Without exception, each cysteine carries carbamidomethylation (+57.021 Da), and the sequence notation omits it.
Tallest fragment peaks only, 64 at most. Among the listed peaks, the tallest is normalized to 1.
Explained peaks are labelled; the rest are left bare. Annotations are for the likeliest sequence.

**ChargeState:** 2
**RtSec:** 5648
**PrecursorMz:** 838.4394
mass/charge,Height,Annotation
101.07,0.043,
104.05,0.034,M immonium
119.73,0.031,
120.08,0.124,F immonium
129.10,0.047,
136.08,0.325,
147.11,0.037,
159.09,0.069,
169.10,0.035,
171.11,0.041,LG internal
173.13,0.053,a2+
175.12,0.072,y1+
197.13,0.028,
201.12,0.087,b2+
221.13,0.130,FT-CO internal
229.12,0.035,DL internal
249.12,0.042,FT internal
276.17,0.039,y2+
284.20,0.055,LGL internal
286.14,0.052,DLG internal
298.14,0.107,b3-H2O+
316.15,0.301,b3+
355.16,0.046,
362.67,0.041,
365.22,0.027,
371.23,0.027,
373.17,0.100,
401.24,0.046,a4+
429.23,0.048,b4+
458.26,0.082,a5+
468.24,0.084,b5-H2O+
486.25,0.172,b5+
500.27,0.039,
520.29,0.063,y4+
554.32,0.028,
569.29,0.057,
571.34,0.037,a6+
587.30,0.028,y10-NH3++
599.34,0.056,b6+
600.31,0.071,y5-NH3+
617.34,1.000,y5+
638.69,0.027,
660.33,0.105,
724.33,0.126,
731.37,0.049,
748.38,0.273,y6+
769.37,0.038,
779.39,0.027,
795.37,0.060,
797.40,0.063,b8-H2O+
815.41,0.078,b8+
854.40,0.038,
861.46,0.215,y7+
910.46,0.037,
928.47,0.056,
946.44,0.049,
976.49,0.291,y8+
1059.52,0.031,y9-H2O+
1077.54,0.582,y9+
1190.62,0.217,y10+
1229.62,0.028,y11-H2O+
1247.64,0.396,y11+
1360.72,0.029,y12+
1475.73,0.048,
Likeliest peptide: ISDLGLTDLMPPFTR
Confidence: firm
Other candidates: none in contention
Formula: C75H122N18O23S
Theoretical neutral mass: 1674.8651 Da
Intensity explained: 76%
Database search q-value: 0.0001
Neutral mass: 1674.864 Da
Order taken from the database: I1-S2, P12-F13

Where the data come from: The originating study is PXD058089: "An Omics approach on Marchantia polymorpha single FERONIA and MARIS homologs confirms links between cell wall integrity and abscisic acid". The sample was prepared from Marchantia polymorpha. Recorded for this sample: run type: fraction series; material: thallus with rhizoids; pooled conditions: Tak-1, Tak-2, Mpfer-1, Mpmri-1; extract: strong cation exchange fractionation; fraction: SCX fraction 7. Peptides were produced with trypsin as the protease. Instrument: Q Exactive Plus, HCD.